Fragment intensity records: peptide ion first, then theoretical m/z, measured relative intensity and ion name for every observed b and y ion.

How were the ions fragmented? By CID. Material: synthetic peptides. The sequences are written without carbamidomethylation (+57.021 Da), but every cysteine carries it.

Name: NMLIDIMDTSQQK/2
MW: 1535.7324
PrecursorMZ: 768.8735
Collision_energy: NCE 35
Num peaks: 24
246.091 10 b2+
275.171 3 y2+
359.175 53 b3+
403.230 7 y3+
472.259 22 b4+
490.262 24 y4+
587.286 17 b5+
589.790 3 y10++
591.310 17 y5+
646.332 10 y11++
700.370 31 b6+
706.337 45 y6+
711.852 4 y12++
831.410 17 b7+
837.377 67 y7+
946.437 11 b8+
950.461 23 y8+
1047.485 21 b9+
1065.488 100 y9+
1134.517 9 b10+
1178.572 57 y10+
1262.576 8 b11+
1291.656 27 y11+
1390.634 11 b12+

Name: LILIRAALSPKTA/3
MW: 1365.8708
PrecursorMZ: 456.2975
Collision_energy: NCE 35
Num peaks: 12
227.175 7 b2+
340.259 1 b3+
376.263 2 b7++
416.250 1 y4+
432.805 2 b8++
476.321 1 b9++
503.282 2 y5+
514.317 7 y10++
570.859 100 y11++
616.366 2 y6+
627.401 4 y12++
751.519 1 b7+

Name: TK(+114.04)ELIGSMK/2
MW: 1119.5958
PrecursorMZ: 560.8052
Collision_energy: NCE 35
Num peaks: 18
278.153 7 y2+
293.663 1 b4++
344.193 22 b2+
365.185 8 y3+
378.716 1 b6++
389.212 4 y7++
422.207 58 y4+
473.235 16 b3+
487.752 2 b8++
510.281 20 y8++
535.291 27 y5+
586.320 9 b4+
648.375 29 y6+
699.404 28 b5+
756.425 4 b6+
777.417 100 y7+
843.457 5 b7+
974.498 12 b8+

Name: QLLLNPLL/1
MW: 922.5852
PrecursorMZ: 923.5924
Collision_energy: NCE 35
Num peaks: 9
342.239 42 y3+
355.234 17 b3+
456.282 46 y4+
468.318 8 b4+
569.366 11 y5+
582.361 100 b5+
679.414 18 b6+
682.450 16 y6+
792.498 49 b7+

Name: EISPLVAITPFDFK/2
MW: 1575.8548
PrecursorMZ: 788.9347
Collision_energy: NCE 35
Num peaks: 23
243.134 1 b2+
294.181 4 y2+
330.166 3 b3+
409.208 6 y3+
540.303 3 b5+
624.355 46 y11++
639.371 29 b6+
653.329 37 y5+
667.871 32 y12++
710.408 15 b7+
724.413 3 y13++
754.377 62 y6+
823.492 21 b8+
867.461 32 y7+
924.540 13 b9+
938.498 100 y8+
1037.567 24 y9+
1150.651 2 y10+
1168.661 2 b11+
1247.703 27 y11+
1283.688 3 b12+
1334.735 11 y12+
1430.757 2 b13+

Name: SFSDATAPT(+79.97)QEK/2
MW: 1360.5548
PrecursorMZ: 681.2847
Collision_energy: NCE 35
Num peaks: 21
235.108 14 b2+
276.155 5 y2+
322.140 7 b3+
404.214 5 y3+
427.686 2 y7++
437.167 15 b4+
463.205 5 y8++
508.204 25 b5+
520.718 3 y9++
564.234 38 y10++
585.228 52 y4+
609.251 42 b6+
637.769 5 y11++
753.318 100 y6+
777.341 4 b8+
854.366 85 y7+
925.403 27 y8+
1040.430 18 y9+
1086.414 4 b10+
1127.462 46 y10+
1215.457 6 b11+

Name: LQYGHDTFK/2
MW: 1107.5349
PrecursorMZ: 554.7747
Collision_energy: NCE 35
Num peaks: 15
242.150 24 b2+
294.181 2 y2+
395.229 9 y3+
405.213 5 b3+
434.203 7 y7++
462.235 1 b4+
498.233 7 y8++
510.256 5 y4+
599.294 3 b5+
647.315 5 y5+
704.336 25 y6+
714.321 9 b6+
815.368 2 b7+
867.400 100 y7+
962.437 7 b8+

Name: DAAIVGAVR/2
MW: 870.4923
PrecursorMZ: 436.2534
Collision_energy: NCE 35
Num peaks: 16
175.119 2 y1+
187.071 12 b2+
258.108 27 b3+
274.187 4 y2+
307.703 1 y6++
343.221 15 y7++
345.224 5 y3+
371.193 69 b4+
402.246 54 y4+
470.261 40 b5+
501.314 100 y5+
527.282 4 b6+
598.320 4 b7+
614.398 24 y6+
685.436 13 y7+
697.388 3 b8+

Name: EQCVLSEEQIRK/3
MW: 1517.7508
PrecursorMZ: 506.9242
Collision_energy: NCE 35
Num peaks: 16
258.108 2 b2+
272.682 1 y4++
303.214 2 y2+
337.203 4 y5++
401.725 10 y6++
416.298 3 y3+
445.241 100 y7++
501.783 97 y8++
544.357 3 y4+
551.317 69 y9++
631.332 91 y10++
673.399 3 y5+
686.830 5 b11++
695.361 4 y11++
717.324 3 b6+
802.442 2 y6+

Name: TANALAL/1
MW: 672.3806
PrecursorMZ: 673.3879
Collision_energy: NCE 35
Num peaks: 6
287.135 4 b3+
358.172 12 b4+
387.260 1 y4+
471.256 71 b5+
501.303 7 y5+
542.293 100 b6+

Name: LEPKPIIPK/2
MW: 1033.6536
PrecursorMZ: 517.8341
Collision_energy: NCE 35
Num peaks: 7
243.134 10 b2+
244.166 10 y2+
396.771 100 y7++
567.386 22 y5+
695.481 1 y6+
791.503 17 b7+
792.534 47 y7+